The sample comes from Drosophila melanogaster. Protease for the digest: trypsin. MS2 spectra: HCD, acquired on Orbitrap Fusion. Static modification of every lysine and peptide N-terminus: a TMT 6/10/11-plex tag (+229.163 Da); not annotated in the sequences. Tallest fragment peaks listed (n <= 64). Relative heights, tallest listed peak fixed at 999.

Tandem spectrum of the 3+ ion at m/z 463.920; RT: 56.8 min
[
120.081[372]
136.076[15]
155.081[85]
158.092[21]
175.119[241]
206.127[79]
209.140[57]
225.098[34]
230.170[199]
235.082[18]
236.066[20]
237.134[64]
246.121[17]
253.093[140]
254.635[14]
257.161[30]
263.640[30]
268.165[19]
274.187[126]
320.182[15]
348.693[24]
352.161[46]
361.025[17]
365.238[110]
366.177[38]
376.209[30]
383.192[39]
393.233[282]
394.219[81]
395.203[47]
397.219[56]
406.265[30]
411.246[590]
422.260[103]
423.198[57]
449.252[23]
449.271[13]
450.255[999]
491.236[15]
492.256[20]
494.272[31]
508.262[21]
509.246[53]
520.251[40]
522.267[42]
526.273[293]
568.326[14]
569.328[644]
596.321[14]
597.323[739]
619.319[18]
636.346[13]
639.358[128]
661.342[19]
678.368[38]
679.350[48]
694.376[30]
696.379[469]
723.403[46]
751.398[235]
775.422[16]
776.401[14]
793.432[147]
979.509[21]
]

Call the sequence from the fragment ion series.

With m/z 463.920 and charge 3+, the precursor has a neutral mass of 1388.738 Da.

Series: y; read from: C-terminus; start: water plus a proton (19.018):
y1 175.119: +156.101 = R
y2 274.187: +99.068 = V
y3 411.246: +137.059 = H
y4 526.273: +115.027 = D
y5 639.358: +113.085 = L/I
y6 696.379: +57.021 = G
y7 793.432: +97.053 = P
End of the y ladder to MH+: 596.31 = a stretch that the mass alone does not identify

b series, read from the N-terminus, starting from a proton (1.007):
b1 393.233: +392.226 = Y with the terminal +229.16
b2 450.255: +57.022 = G
b3 597.323: +147.068 = F
b4 694.376: +97.053 = P
b5 751.398: +57.022 = G
b7 979.509: +228.111 = a gap that could be D + L/I, or E + V, or M + P
Remainder from the last b ion to MH+ minus water: 392.23 = a stretch that the mass alone does not identify

Assigned peptide YGFPGLDHVR, theoretical mass 1388.740 Da. Telling L from I takes more than these masses.

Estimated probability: 99%
Explained peaks: 450.26 b2 | 597.32 b3 | 569.33 a3 | 411.25 y3 | 696.38 y6 | 120.08 Imm-F | 526.27 y4 | 393.23 b1 | 175.12 y1 | 751.40 b5 | 230.17 tag ion | 793.43 y7 | 253.09 internal DH | 639.36 y5 | 274.19 y2 | 365.24 a1 | 422.26 a2 | 155.08 internal PG | 394.22 y3-NH3 | 206.13 y3++ | 237.13 internal HV | 209.14 internal HV-CO | 423.20 internal GLDH | 397.22 y7++ | 509.25 y4-NH3 | 679.35 y6-NH3 | 723.40 a5 | 352.16 internal DHV | 520.25 internal PGLDH | 383.19 internal PGLD | 366.18 internal LDH | 678.37 y6-H2O | 225.10 internal DH-CO | 694.38 b4 | 257.16 y2-NH3 | 263.64 y4++ | 348.69 y6++ | 158.09 y1-NH3 | 979.51 b7 | 508.26 y4-H2O | 268.17 internal PGL | 619.32 internal PGLDHV | 775.42 y7-H2O | 136.08 Imm-Y | 320.18 y5++ | 776.40 y7-NH3 | 254.64 y4-H2O++